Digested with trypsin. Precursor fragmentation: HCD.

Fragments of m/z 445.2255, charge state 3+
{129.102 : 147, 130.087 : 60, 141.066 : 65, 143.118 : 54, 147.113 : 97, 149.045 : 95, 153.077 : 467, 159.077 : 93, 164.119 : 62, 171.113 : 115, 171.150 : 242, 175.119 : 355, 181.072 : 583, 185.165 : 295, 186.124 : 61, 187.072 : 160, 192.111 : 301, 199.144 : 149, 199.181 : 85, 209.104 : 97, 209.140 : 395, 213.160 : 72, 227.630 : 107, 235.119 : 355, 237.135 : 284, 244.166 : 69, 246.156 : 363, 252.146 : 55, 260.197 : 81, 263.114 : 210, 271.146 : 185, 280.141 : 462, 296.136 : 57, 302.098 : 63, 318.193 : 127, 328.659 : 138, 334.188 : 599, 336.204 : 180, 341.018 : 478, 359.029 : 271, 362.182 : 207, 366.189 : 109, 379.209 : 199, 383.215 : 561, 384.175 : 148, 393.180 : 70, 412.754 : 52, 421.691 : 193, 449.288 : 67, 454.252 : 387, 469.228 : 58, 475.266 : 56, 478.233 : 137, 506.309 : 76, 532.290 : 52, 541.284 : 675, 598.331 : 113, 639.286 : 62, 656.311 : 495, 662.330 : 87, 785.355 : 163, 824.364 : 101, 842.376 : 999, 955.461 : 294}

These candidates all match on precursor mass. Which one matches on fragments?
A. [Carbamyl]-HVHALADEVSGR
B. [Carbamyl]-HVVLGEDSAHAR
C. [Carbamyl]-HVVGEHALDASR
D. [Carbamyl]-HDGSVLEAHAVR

B ([Carbamyl]-HVVLGEDSAHAR). b and y ions that find a matching peak: 4 for A, 19 for B, 6 for C and 2 for D.

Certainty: 0.99
Ions assigned:
| m/z | ion |
|---|---|
| 175.119 | y1 |
| 246.156 | y2 |
| 383.215 | y3 |
| 192.111 | y3 2+ |
| 454.252 | y4 |
| 227.630 | y4 2+ |
| 541.284 | y5 |
| 271.146 | y5 2+ |
| 656.311 | y6 |
| 328.659 | y6 2+ |
| 785.355 | y7 |
| 393.180 | y7 2+ |
| 842.376 | y8 |
| 421.691 | y8 2+ |
| 955.461 | y9 |
| 478.233 | y9 2+ |
| 181.072 | b1 |
| 280.141 | b2 |
| 379.209 | b3 |
| 366.189 | y3-NH3 |
| 639.286 | y6-NH3 |
| 384.175 | y7-H2O 2+ |
| 824.364 | y8-H2O |
| 469.228 | y9-H2O 2+ |
| 153.077 | a1 |
| 252.146 | a2 |
| 141.066 | int(SA-H2O) |
| 143.118 | int(LG-CO) |
| 159.077 | int(SA) |
| 171.113 | int(LG) |
| 171.150 | int(VV-CO) |
| 185.165 | int(VL-CO) |
| 187.072 | int(GE) |
| 199.144 | int(VV) |
| 209.104 | int(AH) |
| 213.160 | int(VL) |
| 296.136 | int(SAH) |
| 302.098 | int(GED) |